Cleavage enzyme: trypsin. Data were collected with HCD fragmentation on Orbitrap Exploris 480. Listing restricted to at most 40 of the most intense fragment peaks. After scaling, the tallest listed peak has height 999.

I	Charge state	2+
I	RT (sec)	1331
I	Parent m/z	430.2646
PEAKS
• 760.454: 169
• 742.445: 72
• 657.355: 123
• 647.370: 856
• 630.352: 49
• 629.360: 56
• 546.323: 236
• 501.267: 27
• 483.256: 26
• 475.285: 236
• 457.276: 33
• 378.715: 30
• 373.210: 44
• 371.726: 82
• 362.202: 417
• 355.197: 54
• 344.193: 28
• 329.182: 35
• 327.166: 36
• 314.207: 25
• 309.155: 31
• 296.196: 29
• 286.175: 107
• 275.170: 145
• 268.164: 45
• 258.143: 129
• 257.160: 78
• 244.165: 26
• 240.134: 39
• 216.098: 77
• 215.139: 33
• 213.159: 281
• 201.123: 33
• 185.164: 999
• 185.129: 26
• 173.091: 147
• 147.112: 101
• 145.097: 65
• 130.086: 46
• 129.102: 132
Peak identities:
147.112 → y1
275.170 → y2
362.202 → y3
475.285 → y4
546.323 → y5
647.370 → y6
760.454 → y7
213.159 → b2
314.207 → b3
129.102 → y1-H2O
130.086 → y1-NH3
257.160 → y2-H2O
258.143 → y2-NH3
344.193 → y3-H2O
457.276 → y4-H2O
629.360 → y6-H2O
742.445 → y7-H2O
371.726 → y7-H2O 2+
296.196 → b3-H2O
185.164 → a2
145.097 → TA-CO internal
173.091 → TA internal
185.129 → AL internal
201.123 → LS internal
215.139 → LT internal
216.098 → SQ internal
268.164 → LTA-H2O internal
286.175 → LTA internal
329.182 → LSQ internal
373.210 → TALS internal
What it could be:
1. VLTALSQK (confidence 99%)
Modified residues: none
Residues whose order the peaks leave open: none